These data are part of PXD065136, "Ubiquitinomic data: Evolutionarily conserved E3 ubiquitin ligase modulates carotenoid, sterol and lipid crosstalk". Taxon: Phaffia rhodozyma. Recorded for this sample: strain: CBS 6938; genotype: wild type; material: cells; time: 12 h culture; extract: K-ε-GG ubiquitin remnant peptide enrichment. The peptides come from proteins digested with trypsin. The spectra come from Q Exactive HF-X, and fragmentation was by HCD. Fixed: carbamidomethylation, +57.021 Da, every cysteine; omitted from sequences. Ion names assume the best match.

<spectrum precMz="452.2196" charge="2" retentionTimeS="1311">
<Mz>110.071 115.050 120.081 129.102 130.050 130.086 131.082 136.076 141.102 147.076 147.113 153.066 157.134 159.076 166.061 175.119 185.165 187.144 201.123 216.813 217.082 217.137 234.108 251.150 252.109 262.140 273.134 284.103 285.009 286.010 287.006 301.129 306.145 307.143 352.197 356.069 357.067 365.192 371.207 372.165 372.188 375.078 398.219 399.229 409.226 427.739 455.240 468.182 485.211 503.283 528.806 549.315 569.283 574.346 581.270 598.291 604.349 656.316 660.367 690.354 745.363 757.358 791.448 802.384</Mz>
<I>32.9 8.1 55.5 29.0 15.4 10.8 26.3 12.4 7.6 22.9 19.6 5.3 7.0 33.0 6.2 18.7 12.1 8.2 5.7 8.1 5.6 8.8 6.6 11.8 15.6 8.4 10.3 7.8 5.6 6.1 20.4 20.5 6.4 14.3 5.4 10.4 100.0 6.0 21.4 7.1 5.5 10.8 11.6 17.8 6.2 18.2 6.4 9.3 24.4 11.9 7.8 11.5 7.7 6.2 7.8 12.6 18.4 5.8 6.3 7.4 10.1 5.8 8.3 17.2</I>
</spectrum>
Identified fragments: y1 (147.08), y2 (234.11), y4 (485.21), y5 (598.29), y6 (745.36), y7 (802.38), b2 (159.08), b3 (306.15), b7 (757.36), y1-NH3 (130.05), y2-NH3 (217.08), y4-NH3 (468.18), y5-NH3 (581.27), a2 (131.08), internal IHN (365.19), internal FIH (398.22), internal GFIH (455.24), immonium H (110.07), immonium F (120.08)
Peptide call: TGFIHNSQ [secure, 99%]
Modifications: none
Error: +0.0 ppm
Intensity explained: 35%
Backbone bonds with an ion: 6 of 7
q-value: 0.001
Organism: Phaffia rhodozyma
Precursor neutral mass: 902.425 Da
Stretches of unproven order: H5-N6